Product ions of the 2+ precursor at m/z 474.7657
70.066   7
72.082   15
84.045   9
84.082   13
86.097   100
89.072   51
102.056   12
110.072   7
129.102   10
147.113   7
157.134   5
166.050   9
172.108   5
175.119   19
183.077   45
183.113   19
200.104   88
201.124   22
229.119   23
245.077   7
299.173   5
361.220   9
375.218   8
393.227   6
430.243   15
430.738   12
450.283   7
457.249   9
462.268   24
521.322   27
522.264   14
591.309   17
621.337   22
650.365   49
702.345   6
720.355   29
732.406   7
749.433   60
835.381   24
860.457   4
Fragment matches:
147.113: y1 +K
450.283: y3 +FR
521.322: y4 +A
650.365: y5 +E
749.433: y6 +V
375.218: y6²⁺
200.104: b2 +AQ
299.173: b3 +V
129.102: y1-H2O
732.406: y6-NH3
860.457: y7-NH3
430.243: y7-H2O²⁺
430.738: y7-NH3²⁺
183.077: b2-NH3
172.108: a2
201.124: int. VE-CO
229.119: int. VE
72.082: immonium V
84.045: immonium E-H2O
84.082: immonium K-NH3
102.056: immonium E
Peptide candidates:
#1 AQVEAFRK: 99%
Elemental formula: C42H69N13O12; Theoretical neutral mass: 947.5189 Da; Bond coverage: 5 of 7; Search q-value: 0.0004; Order not shown by the fragments: A1-Q2, F6-R7

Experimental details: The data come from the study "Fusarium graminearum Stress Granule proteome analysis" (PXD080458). In terms of species, the sample is from Fusarium graminearum. Sample details: extract: stress granule-enriched fraction. The digest was prepared with trypsin. MS instrument: Q Exactive.